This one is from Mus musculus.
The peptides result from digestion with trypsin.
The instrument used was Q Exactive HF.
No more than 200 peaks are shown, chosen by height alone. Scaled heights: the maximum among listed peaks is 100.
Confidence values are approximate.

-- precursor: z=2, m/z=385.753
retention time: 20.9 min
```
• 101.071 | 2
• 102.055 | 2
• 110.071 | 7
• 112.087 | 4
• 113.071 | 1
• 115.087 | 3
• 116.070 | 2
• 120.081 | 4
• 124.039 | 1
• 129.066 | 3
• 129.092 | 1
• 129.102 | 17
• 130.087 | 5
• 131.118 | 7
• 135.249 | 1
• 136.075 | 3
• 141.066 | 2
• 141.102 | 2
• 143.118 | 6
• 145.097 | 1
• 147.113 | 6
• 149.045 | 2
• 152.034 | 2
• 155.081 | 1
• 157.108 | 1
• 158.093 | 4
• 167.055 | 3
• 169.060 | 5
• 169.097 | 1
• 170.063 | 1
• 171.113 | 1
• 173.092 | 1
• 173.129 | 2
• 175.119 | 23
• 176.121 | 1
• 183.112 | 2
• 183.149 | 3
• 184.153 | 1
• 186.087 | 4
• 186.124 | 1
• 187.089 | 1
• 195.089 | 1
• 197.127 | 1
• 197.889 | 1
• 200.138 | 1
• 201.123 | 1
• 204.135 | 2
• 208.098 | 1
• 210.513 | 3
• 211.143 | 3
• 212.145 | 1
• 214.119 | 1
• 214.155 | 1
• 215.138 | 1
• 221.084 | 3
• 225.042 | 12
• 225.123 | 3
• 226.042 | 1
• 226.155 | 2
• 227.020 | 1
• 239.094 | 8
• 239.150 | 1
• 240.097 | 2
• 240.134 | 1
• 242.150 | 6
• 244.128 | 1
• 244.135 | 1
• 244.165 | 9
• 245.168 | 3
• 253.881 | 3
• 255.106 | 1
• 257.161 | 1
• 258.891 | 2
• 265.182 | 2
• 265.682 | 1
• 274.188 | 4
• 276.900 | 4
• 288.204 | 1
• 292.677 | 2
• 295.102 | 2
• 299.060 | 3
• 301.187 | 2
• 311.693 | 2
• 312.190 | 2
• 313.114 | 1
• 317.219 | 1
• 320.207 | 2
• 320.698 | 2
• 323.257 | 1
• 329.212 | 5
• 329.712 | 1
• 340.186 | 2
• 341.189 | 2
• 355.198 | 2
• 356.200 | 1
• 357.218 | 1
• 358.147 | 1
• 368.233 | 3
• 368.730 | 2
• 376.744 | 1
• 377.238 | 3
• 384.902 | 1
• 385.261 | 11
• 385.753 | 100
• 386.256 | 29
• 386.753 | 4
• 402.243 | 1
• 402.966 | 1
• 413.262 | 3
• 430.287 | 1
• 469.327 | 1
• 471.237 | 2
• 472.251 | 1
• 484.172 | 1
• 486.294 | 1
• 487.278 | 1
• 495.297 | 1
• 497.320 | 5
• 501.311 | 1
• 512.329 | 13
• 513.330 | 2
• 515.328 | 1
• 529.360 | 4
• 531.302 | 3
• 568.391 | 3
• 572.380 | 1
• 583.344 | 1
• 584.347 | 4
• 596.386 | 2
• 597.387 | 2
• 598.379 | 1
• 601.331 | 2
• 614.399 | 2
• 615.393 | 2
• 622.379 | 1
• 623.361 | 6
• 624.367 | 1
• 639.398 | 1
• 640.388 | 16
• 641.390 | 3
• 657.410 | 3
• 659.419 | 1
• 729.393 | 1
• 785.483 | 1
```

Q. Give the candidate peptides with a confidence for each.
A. LGAVRVR (secure)

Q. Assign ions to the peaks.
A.
385.753 precursor²⁺
386.256 precursor²⁺ 13C
175.119 y1
640.388 y6-NH3
512.329 y4-NH3
242.150 b3
143.118 a2
329.212 y6²⁺
497.320 b5
112.087 R-NH3 immonium
529.360 y4
274.188 y2
158.093 y1-NH3
413.262 y3-NH3
377.238 precursor-NH3²⁺
641.390 y6-NH3 13C
568.391 a6
657.410 y6
513.330 y4-NH3 13C
596.386 b6
320.698 y6-NH3²⁺
265.182 y4²⁺
469.327 a5
430.287 y3
157.108 y1-H2O
257.161 y2-NH3
171.113 b2
214.155 a3
376.744 precursor-H2O²⁺
329.712 y6²⁺ 13C
176.121 y1 13C
265.682 y4²⁺ 13C

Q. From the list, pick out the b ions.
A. b2, b3, b5 and b6.